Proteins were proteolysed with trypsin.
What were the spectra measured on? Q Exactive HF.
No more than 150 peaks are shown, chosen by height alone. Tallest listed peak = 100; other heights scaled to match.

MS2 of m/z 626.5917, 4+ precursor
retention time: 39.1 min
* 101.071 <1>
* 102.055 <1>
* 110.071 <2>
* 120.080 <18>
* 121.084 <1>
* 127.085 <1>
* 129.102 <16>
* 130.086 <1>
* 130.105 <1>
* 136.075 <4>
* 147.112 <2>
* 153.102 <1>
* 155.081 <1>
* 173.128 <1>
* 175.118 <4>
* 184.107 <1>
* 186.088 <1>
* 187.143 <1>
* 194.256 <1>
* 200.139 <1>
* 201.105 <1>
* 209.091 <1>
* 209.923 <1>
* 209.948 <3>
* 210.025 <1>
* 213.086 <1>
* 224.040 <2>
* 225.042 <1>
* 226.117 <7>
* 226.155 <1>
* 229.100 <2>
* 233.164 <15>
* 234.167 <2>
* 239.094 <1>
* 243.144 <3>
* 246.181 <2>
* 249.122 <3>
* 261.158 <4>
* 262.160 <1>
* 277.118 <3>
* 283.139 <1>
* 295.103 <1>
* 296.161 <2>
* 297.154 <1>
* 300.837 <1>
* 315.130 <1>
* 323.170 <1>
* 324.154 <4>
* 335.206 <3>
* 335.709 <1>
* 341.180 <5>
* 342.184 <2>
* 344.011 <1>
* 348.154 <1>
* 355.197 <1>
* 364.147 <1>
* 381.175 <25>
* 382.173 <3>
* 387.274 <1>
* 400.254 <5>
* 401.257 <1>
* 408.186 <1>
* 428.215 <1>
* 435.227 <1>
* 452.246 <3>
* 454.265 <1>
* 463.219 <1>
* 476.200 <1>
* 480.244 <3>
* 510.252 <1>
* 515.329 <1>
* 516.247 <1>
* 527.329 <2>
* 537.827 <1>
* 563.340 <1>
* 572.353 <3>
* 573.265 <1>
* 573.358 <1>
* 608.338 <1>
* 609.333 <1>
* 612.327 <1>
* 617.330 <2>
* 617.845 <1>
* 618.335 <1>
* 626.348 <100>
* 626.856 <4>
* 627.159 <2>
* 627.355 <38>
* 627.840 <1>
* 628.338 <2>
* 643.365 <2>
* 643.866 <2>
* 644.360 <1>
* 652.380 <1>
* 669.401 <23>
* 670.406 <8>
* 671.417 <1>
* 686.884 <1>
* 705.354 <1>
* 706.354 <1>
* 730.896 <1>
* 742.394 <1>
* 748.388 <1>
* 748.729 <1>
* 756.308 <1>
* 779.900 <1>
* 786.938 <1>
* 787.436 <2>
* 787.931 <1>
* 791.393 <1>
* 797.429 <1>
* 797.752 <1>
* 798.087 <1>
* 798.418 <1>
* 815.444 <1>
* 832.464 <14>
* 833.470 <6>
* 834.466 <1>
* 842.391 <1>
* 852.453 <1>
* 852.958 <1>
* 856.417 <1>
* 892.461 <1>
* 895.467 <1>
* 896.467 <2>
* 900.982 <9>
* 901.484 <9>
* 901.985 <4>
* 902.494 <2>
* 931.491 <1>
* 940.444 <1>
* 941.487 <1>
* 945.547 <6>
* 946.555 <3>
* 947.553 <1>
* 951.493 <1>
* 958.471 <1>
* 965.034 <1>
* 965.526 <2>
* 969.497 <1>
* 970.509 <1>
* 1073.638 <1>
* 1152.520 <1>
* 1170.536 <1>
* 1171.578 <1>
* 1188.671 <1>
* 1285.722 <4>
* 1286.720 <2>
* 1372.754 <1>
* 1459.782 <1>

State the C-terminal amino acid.
Residue: arginine (R).

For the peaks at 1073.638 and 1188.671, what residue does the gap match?
The residue matching the gap of 115.033 is aspartate (D), residue mass 115.027.

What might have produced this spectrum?
1) IFEANKPMLSSPDKIYPGQVLR (very strong)

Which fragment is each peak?
101.071 -> imm Q, 102.055 -> imm E, 120.080 -> imm F, 121.084 -> imm F 13C, 127.085 -> internal PG-CO, 136.075 -> imm Y, 155.081 -> internal PG, 175.118 -> y1, 186.088 -> internal AN, 201.105 -> internal PM-CO, 213.086 -> internal PD, 226.155 -> internal KP, 229.100 -> internal PM, 233.164 -> a2, 234.167 -> a2 13C, 243.144 -> b2-H2O, 249.122 -> internal FE-CO, 261.158 -> b2, 262.160 -> b2 13C, 277.118 -> internal FE, 283.139 -> internal PGQ, 315.130 -> internal EAN, 335.206 -> y6++, 335.709 -> y6++ 13C, 341.180 -> internal PDK, 342.184 -> internal PML, 348.154 -> internal FEA, 387.274 -> y3, 428.215 -> internal SPDK, 454.265 -> internal PDKI, 515.329 -> y4, 516.247 -> internal PMLSS, 572.353 -> y5, 573.358 -> y5 13C, 612.327 -> b16+++, 617.330 -> internal PDKIY, 618.335 -> internal PDKIY 13C, 643.365 -> y11++, 643.866 -> y11++ 13C, 652.380 -> y6-NH3, 669.401 -> y6, 670.406 -> y6 13C, 686.884 -> y12++, 706.354 -> b19+++, 748.388 -> y20+++, 748.729 -> y20+++ 13C, 779.900 -> b14++, 786.938 -> y14++, 787.436 -> y14++ 13C, 787.931 -> y14++ 13C2, 797.429 -> y21+++, 815.444 -> y7-NH3, 832.464 -> y7, 833.470 -> y7 13C, 834.466 -> y7 13C2, 852.453 -> y15++, 852.958 -> y15++ 13C, 892.461 -> y16-NH3++, 900.982 -> y16++, 901.484 -> y16++ 13C, 901.985 -> y16++ 13C2, 902.494 -> y16++ 13C3, 945.547 -> y8, 946.555 -> y8 13C, 947.553 -> y8 13C2, 965.034 -> y17++, 1073.638 -> y9, 1188.671 -> y10, 1285.722 -> y11, 1286.720 -> y11 13C, 1372.754 -> y12, 1459.782 -> y13

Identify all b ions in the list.
b2, b14, b16 and b19.

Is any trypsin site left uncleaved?
1 in total, after K14.